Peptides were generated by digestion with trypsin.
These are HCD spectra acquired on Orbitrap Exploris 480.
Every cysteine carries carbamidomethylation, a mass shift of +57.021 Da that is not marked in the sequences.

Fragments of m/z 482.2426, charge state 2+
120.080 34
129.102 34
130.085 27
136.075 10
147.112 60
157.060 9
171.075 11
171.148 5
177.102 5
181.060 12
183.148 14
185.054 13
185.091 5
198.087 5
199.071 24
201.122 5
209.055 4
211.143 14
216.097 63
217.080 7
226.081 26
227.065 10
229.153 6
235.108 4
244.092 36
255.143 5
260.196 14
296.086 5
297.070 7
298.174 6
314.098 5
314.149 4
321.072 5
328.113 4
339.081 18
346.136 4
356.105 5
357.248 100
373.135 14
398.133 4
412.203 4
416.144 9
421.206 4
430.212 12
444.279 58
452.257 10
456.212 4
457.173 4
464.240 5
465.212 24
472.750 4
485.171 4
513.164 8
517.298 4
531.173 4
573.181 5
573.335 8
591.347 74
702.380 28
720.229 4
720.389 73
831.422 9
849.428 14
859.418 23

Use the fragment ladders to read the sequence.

Given a precursor m/z of 482.2426 and a charge of 2+, the neutral mass equals 962.471 Da.

Reading the y ions from the C-terminus, with water plus a proton (19.018) as the start:
y1 147.112: +128.094 = K
y2 260.196: +113.084 = L/I
y3 357.248: +97.052 = P
y4 444.279: +87.031 = S
y5 591.347: +147.068 = F
y6 720.389: +129.042 = E
y7 849.428: +129.039 = E
From the last y ion to the whole peptide (MH+): 114.05 = N

b series, read from the N-terminus, starting from a proton (1.007):
b2 244.092: +243.085 = a gap consistent with D + Q, or E + N, or G + W
b3 373.135: +129.043 = E

Peptide match NEEFSPLK; calc. mass 962.471 Da. The masses do not tell L from I, so that choice is not read from the ladders.

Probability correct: 99%
Explained peaks:
120.080 imm. F
129.102 y1-H2O
130.085 y1-NH3
147.112 y1
183.148 int. PL-CO
185.091 int. SP
211.143 int. PL
216.097 a2
226.081 b2-H2O
227.065 b2-NH3
235.108 int. FS
244.092 b2
260.196 y2
298.174 int. SPL
356.105 b3-NH3
357.248 y3
373.135 b3
444.279 y4
573.335 y5-H2O
591.347 y5
702.380 y6-H2O
720.389 y6
831.422 y7-H2O
849.428 y7